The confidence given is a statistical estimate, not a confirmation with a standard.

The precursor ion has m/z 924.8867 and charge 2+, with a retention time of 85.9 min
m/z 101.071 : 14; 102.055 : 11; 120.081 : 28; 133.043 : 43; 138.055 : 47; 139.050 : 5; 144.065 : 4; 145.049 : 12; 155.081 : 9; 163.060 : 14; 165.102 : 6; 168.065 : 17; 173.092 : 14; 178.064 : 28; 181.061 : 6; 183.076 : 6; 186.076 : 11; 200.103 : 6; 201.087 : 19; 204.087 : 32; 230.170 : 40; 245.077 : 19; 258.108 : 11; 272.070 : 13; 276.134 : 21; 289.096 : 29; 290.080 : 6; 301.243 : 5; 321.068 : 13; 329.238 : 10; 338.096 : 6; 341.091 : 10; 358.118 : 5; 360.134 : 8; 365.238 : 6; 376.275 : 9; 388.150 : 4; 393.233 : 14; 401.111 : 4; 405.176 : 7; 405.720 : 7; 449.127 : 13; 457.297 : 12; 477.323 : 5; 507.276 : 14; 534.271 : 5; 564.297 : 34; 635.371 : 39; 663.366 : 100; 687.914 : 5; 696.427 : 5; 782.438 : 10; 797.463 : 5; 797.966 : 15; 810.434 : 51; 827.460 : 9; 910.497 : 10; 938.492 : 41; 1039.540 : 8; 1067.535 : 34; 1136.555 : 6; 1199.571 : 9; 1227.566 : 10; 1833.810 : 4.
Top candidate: (tmt)-YNGVFQEC(cam)C(cam)QAED
Estimated confidence: 99%
Other possibilities: -
Modifications: a TMT 6/10/11-plex tag on the N-terminus, carbamidomethylation on C8 and carbamidomethylation on C9
Molecular formula: C74[13C]4H114N19[15N]O28S2
Mass error: -3.7 ppm
Intensity explained: 55%
Taxon: Bos taurus
Termini: one end was not made by the enzyme
Residues whose order the peaks leave open: C9-D13
Labelled peaks: imm Q = 101.071, imm E = 102.055, imm F = 120.081, imm C(cam) = 133.043, cleaved tag = 230.170, y2-H2O = 245.077, int. C(cam)QA = 360.134, a1 = 365.238, b1 = 393.233, int. FQE = 405.176, int. C(cam)C(cam)Q = 449.127, b2 = 507.276, b3 = 564.297, a4 = 635.371, b4 = 663.366, a5 = 782.438, b5 = 810.434, a6 = 910.497, b6 = 938.492, a7 = 1039.540, b7 = 1067.535, a8 = 1199.571, b8 = 1227.566

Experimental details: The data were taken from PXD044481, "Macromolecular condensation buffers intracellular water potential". In terms of species, the sample is from Mus musculus. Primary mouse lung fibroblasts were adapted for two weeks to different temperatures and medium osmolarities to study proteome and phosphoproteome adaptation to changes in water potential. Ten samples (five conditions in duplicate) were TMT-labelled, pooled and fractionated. Sample conditions: material: primary lung fibroblasts; tmt channels: control, hypoosmotic, hyperosmotic, low temperature, high temperature (duplicates) mixed in one run. Cleavage enzyme: trypsin. Fragmentation by HCD; spectra measured on Q Exactive.